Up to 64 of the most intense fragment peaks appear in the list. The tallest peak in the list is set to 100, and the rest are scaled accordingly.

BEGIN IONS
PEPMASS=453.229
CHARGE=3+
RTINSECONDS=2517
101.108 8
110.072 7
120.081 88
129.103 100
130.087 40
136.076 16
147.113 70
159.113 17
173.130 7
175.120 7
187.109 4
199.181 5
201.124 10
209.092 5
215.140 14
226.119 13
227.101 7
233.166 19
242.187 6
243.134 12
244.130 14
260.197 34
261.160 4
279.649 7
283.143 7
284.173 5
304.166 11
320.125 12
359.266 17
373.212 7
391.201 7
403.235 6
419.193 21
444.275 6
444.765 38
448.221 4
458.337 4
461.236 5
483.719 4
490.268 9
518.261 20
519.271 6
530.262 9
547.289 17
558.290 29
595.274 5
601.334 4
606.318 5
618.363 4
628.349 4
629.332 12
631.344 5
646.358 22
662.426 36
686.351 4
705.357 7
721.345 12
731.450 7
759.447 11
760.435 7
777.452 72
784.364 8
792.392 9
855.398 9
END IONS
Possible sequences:
1) FLLEAGADQEHK: near certain
Intensity explained: 39% | Cleavages seen: 6 of 11 | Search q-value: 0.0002
Annotation: 147.113 y1, 284.173 y2, 784.364 y7, 855.398 y8, 261.160 b2, 631.344 b6, 129.103 y1-H2O, 130.087 y1-NH3, 419.193 y8-H2O++, 483.719 y9-H2O++, 233.166 a2, 101.108 Imm-K, 110.072 Imm-H, 120.081 Imm-F
Likely interfering peptide: LSFPGAGEK, 2+, precursor 453.24. Ions: 201.124 b2, 461.236 y5, 558.290 y6, 705.357 y7, 792.392 y8

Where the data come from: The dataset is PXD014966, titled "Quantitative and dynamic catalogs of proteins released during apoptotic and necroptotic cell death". Sample: Homo sapiens. The sample: time: 1 h; method: label-free. Protein digestion was performed with trypsin. Frag. method: HCD.